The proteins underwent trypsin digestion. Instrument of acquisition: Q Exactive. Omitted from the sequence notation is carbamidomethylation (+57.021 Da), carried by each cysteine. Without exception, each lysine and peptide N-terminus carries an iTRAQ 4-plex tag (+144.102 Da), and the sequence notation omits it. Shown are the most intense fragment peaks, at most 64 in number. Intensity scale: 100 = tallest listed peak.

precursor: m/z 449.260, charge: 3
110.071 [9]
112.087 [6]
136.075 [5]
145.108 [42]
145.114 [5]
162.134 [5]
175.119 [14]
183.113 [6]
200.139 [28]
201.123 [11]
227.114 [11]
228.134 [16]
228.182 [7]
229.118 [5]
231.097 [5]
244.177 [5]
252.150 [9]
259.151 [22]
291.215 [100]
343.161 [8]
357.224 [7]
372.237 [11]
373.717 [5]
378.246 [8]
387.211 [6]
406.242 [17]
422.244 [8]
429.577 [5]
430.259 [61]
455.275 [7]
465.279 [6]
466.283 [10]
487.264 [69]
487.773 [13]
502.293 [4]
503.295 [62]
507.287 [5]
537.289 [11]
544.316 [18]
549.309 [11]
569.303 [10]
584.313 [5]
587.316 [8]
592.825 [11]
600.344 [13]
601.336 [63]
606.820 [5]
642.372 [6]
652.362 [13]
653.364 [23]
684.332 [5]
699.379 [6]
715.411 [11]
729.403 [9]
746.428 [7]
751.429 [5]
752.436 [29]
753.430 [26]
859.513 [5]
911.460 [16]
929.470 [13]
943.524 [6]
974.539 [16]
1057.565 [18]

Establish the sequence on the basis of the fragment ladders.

Precursor m/z 449.260, charge 3+, neutral mass 1344.758 Da.

Start at 19.018 (water plus a proton) and follow the y series from the C-terminus:
y1 291.215: +272.197 = K(+144.10)
y2 406.242: +115.027 = D
y3 503.295: +97.053 = P
y5 746.428: +243.133 = tentatively R + S, order unknown
y6 859.513: +113.085 = L/I
y7 974.539: +115.026 = D
The whole peptide (MH+) lies 371.23 above the last y ion, matching tentatively A + R, or L/I + N, or Q + V, after taking off the terminal +144.10, order unknown

Series: b; read from: N-terminus; start: a proton (1.007):
b1 259.151: +258.144 = N with the terminal +144.10
b2 372.237: +113.086 = L/I
b3 487.264: +115.027 = D
b4 600.344: +113.080 = L/I

That gives NLDL(243.133 Da)PDK; these steps do not settle the rest. I and L are not distinguished.

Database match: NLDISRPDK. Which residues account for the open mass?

243.133: SR, 243.133 by calculation
Calculated mass 1344.760 Da; observed 1344.758 Da.

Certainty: almost certain
Fragment annotation:
imm(R-NH3)	112.087
intact tag	145.108
int(IS-H2O)	183.113
int(IS)	201.123
int(LD)	229.118
y3++	252.150
b1	259.151
y1	291.215
int(ISR)	357.224
b2	372.237
y5++	373.717
y2	406.242
b6++	422.244
y6++	430.259
b3	487.264
y7++	487.773
y3	503.295
y8++	544.316
b4	600.344
y4-NH3	642.372
y5-NH3	729.403
y5	746.428
y6	859.513
y7	974.539